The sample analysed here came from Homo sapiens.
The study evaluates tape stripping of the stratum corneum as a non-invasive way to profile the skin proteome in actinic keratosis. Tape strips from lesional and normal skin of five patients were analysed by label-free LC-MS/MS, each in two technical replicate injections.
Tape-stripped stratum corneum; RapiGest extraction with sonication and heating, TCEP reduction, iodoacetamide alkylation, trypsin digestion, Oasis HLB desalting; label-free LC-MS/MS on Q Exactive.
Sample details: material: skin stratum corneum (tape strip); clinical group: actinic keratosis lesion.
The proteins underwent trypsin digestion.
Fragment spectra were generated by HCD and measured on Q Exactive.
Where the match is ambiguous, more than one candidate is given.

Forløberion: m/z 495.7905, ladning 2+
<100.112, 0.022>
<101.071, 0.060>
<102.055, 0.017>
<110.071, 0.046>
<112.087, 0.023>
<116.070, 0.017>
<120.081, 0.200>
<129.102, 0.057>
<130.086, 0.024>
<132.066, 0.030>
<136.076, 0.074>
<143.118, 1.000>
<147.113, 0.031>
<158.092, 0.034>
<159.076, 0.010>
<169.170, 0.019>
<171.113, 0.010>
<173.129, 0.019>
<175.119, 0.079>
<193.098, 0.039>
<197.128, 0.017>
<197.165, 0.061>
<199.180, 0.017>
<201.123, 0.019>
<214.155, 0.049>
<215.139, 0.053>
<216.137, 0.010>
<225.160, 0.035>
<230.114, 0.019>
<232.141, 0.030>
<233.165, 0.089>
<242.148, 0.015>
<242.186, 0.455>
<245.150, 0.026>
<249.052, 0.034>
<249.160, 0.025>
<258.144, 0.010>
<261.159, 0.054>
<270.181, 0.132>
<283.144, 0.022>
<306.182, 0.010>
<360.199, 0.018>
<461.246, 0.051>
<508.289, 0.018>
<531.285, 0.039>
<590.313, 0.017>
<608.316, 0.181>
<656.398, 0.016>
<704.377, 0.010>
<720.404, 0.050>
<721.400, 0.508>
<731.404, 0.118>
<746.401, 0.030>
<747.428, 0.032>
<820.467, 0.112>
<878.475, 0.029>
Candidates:
1. (+57.02)-IVIFTQGR | 85%
2. anything else | 15%
Modifications: carbamidomethylation on the N-terminus; Calculated mass: 989.5658 Da; Mass error: +0.6 ppm; Bond coverage: 7 of 7; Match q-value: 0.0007; Precursor neutral mass: 989.566 Da; Order not shown by the fragments: none
Marked peaks:
Q immonium 101.071
R-NH3 immonium 112.087
F immonium 120.081
a1 143.118
y1-NH3 158.092
b1 171.113
y1 175.119
internal-TQ 230.114
y2 232.141
internal-IF-CO 233.165
a2 242.186
internal-IF 261.159
b2 270.181
y3 360.199
y4 461.246
y5 608.316
y6-NH3 704.377
y6 721.400
y7 820.467